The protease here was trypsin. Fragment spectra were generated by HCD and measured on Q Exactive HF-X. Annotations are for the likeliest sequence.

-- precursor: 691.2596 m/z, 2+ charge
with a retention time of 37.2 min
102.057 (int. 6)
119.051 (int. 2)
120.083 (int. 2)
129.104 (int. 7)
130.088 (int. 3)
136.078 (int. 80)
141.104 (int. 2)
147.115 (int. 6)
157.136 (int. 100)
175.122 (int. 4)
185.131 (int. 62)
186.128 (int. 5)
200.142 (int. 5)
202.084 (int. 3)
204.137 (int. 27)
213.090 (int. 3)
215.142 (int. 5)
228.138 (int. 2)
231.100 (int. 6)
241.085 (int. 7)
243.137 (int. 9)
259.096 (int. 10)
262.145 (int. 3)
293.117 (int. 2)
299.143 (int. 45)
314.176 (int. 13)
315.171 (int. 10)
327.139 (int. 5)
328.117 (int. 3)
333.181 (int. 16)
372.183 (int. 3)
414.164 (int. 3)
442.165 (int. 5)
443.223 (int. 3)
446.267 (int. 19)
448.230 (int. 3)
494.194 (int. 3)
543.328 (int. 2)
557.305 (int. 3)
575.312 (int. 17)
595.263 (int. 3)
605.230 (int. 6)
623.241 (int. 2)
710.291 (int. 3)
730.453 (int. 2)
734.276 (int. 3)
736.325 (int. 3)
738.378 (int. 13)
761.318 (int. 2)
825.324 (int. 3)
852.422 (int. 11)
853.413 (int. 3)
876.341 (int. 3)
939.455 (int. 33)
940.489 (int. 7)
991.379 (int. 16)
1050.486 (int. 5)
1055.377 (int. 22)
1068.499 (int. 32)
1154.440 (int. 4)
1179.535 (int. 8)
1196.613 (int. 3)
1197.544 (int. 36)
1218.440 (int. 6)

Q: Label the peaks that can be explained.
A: 129.104: y1-H2O+; 130.088: y1-NH3+; 136.078: imm Y; 147.115: y1+; 262.145: y2+; 299.143: a2+; 327.139: b2+; 442.165: b3+; 448.230: y3+; 595.263: y4+; 710.291: y5+; 761.318: y6-CH4SO+; 825.324: y6+; 991.379: y8-CH4SO+; 1055.377: y8+; 1154.440: y9-CH4SO+; 1218.440: y9+

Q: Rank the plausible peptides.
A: YYDDDDM(+15.99)WDK
Certainty: firm, 99%
Looks chimeric with: ALEESNYELEGK (2+), giving 185.131: b2+; 204.137: y2+; 314.176: b3+; 333.181: y3+; 443.223: b4+; 446.267: y4+; 575.312: y5+; 738.378: y6+; 852.422: y7+; 939.455: y8+; 1068.499: y9+; 1197.544: y10+